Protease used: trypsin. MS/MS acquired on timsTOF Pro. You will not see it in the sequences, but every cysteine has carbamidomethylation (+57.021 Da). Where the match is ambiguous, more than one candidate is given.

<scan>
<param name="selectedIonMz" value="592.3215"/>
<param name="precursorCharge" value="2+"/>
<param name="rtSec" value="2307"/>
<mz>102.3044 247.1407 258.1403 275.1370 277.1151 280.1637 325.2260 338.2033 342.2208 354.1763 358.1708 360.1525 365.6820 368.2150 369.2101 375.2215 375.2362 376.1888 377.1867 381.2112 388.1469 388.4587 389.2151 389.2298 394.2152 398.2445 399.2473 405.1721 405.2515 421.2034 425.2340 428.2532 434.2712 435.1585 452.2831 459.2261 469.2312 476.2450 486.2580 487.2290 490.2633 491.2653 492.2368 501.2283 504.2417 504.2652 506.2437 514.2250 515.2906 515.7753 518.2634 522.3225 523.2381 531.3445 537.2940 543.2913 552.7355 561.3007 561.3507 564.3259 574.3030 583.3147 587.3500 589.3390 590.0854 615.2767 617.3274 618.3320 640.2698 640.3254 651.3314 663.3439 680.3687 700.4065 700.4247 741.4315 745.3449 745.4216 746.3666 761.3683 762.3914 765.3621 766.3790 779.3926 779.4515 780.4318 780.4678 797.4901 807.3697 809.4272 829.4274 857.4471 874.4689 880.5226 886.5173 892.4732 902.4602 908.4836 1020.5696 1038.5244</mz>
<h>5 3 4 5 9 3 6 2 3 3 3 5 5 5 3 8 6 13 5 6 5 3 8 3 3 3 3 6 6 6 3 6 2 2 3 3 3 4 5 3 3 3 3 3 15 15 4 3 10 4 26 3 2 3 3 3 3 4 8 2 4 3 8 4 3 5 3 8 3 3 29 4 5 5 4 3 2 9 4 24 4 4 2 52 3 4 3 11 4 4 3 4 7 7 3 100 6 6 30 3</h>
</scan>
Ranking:
* YKLQFEVEK | 0.99
Modifications: none
Precursor error: -0.0 ppm
Explained intensity: 48%
Bonds covered: 7 of 8
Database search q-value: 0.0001
Observed mass: 1182.628 Da
Order taken from the database: E8-K9
Ion assignments: 258.1403 y2-H2O, 275.1370 b2-NH3, 277.1151 FE internal, 375.2215 y3, 389.2151 LQF internal, 405.1721 QFE internal, 405.2515 b3, 486.2580 y4-H2O, 504.2417 QFEV internal, 504.2652 y4, 515.2906 b4-H2O, 583.3147 prec-H2O++, 651.3314 y5, 663.3439 b5-NH3, 680.3687 b5, 779.3926 y6, 809.4272 b6, 874.4689 y7-H2O, 892.4732 y7, 908.4836 b7, 1020.5696 y8